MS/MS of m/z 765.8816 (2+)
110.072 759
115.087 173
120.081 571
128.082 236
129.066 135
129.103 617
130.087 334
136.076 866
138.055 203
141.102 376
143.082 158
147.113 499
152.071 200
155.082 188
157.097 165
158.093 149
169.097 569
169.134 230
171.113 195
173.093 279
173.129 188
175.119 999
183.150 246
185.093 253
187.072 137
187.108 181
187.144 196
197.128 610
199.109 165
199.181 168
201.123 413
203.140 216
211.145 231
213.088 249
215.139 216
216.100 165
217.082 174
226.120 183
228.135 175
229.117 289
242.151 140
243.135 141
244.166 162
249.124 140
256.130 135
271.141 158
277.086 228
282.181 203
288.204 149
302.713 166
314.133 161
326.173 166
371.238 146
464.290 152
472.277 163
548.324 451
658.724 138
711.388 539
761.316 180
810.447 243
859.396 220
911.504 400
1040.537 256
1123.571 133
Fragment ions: 175.119 -> y1, 288.204 -> y2, 548.324 -> y4, 711.388 -> y5, 810.447 -> y6, 911.504 -> y7, 1040.537 -> y8, 215.139 -> b2, 158.093 -> y1-NH3, 197.128 -> b2-H2O, 326.173 -> b3-H2O, 187.144 -> a2, 136.076 -> immonium Y
Rank 1: LTEM[Oxidation]ETVYPYIR - 0.99
Theoretical neutral mass: 1529.7436 Da | Precursor error: +3.3 ppm | Share of listed intensity explained: 30% | Cleavages seen: 8 of 11 | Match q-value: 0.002 | Organism: Caenorhabditis elegans

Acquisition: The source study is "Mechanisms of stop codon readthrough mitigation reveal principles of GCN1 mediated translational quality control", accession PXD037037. Species listed for the study: Caenorhabditis elegans and Homo sapiens. The sample was digested using trypsin. Fragmentation was carried out by HCD, with Q Exactive HF as the instrument.